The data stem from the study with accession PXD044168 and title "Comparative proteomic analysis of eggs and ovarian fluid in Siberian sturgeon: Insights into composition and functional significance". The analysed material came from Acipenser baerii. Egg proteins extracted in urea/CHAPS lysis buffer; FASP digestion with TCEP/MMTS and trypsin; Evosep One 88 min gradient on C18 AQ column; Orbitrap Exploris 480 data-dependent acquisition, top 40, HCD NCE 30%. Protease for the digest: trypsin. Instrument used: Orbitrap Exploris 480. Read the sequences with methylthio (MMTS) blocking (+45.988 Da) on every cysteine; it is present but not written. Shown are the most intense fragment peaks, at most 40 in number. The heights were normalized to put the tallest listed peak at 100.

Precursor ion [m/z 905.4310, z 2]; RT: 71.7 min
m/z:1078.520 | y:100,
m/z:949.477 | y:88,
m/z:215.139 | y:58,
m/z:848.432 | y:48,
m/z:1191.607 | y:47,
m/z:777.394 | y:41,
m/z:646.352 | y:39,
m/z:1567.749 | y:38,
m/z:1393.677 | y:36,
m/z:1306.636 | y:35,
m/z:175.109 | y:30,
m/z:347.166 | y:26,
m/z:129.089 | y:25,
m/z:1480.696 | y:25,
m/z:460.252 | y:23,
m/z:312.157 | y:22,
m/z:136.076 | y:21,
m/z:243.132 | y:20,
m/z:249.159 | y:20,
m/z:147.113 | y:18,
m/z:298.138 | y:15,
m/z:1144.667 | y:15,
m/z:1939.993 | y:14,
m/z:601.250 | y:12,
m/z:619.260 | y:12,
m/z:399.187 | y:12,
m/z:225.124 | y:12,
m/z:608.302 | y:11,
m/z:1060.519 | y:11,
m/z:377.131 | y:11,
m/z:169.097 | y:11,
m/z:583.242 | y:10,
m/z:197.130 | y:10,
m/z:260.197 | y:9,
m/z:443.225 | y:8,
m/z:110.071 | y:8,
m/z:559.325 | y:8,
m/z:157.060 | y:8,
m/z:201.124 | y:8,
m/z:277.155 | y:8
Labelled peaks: 201.124 [internal IS], 215.139 [a2], 225.124 [b2-H2O], 243.132 [b2], 312.157 [b3-H2O], 347.166 [y3], 377.131 [internal SSSD], 399.187 [b4-H2O], 443.225 [y4-NH3], 460.252 [y4], 559.325 [y5], 601.250 [b6-H2O], 619.260 [b6], 646.352 [y6], 777.394 [y7], 848.432 [y8], 949.477 [y9], 1060.519 [y10-H2O], 1078.520 [y10], 1191.607 [y11], 1306.636 [y12], 1393.677 [y13], 1480.696 [y14], 1567.749 [y15]
Candidate: EISSSDLETAMSVIGDR
Confidence: almost certain
Also possible: -
PTMs: none
Formula: C73H124N20O31S
Monoisotopic mass: 1808.8462 Da
Precursor error: +0.7 ppm
Share of listed intensity explained: 76%
Backbone bonds with an ion: 13 of 16
Protein match: Huntingtin-interacting protein K-like (HYPK, A0AAD8FUV0)
Measured neutral mass: 1808.847 Da